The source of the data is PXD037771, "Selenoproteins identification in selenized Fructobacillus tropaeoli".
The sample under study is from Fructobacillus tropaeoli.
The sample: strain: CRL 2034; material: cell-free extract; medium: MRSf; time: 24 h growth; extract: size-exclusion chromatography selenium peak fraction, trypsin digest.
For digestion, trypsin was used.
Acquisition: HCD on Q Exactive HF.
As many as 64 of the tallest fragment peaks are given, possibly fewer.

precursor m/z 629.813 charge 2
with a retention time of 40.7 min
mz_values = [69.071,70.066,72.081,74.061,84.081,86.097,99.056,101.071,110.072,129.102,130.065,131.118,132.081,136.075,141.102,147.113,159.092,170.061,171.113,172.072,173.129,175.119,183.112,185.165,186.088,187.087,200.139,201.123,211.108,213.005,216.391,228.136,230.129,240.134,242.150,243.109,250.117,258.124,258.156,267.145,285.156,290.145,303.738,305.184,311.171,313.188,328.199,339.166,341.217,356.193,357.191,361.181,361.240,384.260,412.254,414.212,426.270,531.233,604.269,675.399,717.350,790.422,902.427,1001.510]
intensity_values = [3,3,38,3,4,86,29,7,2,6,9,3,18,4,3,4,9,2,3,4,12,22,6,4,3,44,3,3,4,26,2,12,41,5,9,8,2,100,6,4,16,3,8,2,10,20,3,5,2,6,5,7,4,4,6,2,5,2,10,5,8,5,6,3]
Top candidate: AWVGQLNEADR (confident, 99%)
Modified residues: none; Calculated mass: 1257.6102 Da; Bond coverage: 8 of 10; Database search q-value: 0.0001; Observed mass: 1257.611 Da
Peak assignments: y_1 at 175.119, y_2 at 290.145, y_3 at 361.181, y_5 at 604.269, y_6 at 717.350, y_8 at 902.427, y_9 at 1001.510, b_2 at 258.124, b_3 at 357.191, b_4 at 414.212, a_2 at 230.129, int. GQ at 186.088, int. LN-CO at 200.139, int. LN at 228.136, int. QL at 242.150, int. VGQ at 285.156, int. QLN at 356.193, imm V at 72.081, imm L/I at 86.097, imm Q at 101.071, imm W at 159.092